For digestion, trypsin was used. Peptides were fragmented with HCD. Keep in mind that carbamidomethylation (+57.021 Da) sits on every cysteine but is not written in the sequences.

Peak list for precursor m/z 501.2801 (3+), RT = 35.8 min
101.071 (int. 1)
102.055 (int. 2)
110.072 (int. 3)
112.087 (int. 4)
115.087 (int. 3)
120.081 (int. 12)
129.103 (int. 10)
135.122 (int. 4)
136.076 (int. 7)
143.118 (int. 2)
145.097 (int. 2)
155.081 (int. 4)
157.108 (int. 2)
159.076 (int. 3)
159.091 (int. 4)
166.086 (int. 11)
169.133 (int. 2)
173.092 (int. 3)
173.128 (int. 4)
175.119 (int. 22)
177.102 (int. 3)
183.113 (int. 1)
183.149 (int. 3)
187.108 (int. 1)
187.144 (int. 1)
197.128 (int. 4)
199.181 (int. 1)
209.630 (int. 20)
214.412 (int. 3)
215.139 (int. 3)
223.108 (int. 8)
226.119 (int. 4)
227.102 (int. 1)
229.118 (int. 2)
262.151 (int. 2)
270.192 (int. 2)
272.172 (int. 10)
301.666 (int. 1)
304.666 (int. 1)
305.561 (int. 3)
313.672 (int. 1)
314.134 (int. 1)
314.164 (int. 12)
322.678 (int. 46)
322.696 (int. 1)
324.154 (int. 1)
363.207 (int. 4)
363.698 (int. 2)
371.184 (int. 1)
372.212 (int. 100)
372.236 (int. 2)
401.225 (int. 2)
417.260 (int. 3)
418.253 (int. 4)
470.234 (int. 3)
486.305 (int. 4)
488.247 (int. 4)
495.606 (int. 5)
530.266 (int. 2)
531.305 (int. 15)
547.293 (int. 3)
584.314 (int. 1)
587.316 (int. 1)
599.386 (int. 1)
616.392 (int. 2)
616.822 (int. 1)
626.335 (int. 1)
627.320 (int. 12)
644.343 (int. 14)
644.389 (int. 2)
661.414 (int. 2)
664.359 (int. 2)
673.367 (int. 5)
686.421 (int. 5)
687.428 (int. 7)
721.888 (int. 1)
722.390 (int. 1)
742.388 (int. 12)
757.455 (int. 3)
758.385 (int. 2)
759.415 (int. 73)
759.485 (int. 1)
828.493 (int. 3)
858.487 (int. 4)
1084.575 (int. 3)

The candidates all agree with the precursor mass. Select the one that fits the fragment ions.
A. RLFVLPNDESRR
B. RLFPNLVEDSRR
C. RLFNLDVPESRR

C.

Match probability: 0.99
Annotation: 175.12 y1, 418.25 y3, 209.63 y3²⁺, 547.29 y4, 644.34 y5, 322.68 y5²⁺, 372.21 y6²⁺, 616.82 y10²⁺, 673.37 y11²⁺, 270.19 b2, 417.26 b3, 531.31 b4, 644.39 b5, 322.70 b5²⁺, 759.42 b6, 858.49 b7, 1084.58 b9, 664.36 b11²⁺, 157.11 y1-H2O, 401.23 y3-NH3, 530.27 y4-NH3, 626.34 y5-H2O, 627.32 y5-NH3, 313.67 y5-H2O²⁺, 314.16 y5-NH3²⁺, 363.21 y6-H2O²⁺, 363.70 y6-NH3²⁺, 742.39 b6-NH3, 616.39 a5, 495.61 precursor-NH3³⁺, 169.13 internal-VP-CO, 197.13 internal-VP, 227.10 internal-PE, 229.12 internal-LD, 314.13 internal-PES, 470.23 internal-PESR, 102.06 E immonium, 112.09 R-NH3 immonium, 120.08 F immonium